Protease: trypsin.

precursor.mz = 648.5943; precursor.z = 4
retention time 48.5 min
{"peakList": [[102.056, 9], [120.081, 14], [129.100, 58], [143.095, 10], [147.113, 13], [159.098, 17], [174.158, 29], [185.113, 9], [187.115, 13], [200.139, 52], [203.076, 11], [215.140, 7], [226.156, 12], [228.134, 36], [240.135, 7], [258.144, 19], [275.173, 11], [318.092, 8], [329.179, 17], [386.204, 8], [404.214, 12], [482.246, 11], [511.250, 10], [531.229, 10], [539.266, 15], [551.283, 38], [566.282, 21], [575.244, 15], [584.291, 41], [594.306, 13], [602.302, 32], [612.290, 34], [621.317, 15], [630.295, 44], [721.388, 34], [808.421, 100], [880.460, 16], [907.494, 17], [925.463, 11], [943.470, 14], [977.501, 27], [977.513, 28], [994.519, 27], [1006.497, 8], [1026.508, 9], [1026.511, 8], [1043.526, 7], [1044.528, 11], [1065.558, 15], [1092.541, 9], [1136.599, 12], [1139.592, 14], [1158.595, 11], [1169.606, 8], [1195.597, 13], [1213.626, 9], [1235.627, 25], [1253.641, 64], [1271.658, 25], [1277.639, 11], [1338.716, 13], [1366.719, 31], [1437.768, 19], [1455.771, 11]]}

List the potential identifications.
NLTPKPTSTTETIAAASVSAVFEQK (99%)

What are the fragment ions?
102.056 imm E
120.081 imm F
147.113 y1
200.139 a2
215.140 LT internal
226.156 PK internal
228.134 b2
258.144 y2-NH3
275.173 y2
329.179 b3
386.204 y3-H2O
404.214 y3
551.283 y4
721.388 y6
808.421 y7
907.494 y8
977.501 y9-NH3
994.519 y9
1065.558 y10
1136.599 y11
1253.641 b12-H2O
1271.658 b12
1366.719 b13-H2O
1437.768 b14-H2O
1455.771 b14

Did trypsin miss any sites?
No, none.

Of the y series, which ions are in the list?
y1, y2, y3, y4, y6, y7, y8, y9, y10 and y11.